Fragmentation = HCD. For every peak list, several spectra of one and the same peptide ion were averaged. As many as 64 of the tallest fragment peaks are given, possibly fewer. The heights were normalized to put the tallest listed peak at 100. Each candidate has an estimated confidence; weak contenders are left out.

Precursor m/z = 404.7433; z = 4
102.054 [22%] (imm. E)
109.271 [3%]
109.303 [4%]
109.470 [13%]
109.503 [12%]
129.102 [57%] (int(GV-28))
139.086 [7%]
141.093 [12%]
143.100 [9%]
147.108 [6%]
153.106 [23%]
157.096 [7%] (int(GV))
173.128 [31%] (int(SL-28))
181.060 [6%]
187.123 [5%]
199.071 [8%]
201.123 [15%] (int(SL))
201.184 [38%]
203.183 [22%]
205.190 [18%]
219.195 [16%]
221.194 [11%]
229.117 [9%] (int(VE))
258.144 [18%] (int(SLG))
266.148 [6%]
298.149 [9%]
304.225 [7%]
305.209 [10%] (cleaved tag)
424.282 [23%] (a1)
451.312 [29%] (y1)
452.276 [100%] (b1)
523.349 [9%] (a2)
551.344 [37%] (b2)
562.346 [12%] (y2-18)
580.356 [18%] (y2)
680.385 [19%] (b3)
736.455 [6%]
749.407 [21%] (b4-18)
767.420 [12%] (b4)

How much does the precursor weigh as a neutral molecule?
1614.944 Da, obtained as 4 × (m/z − 1.00728).

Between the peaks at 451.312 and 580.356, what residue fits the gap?
Observed difference: 129.044. Matching residue: glutamate (E). Residue mass: 129.043.

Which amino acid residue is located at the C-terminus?
Lysine, written K.

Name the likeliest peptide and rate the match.
* [iTRAQ8plex]-FVESLGVEK[iTRAQ8plex] (0.99)

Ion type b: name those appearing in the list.
b1, b2, b3 and b4.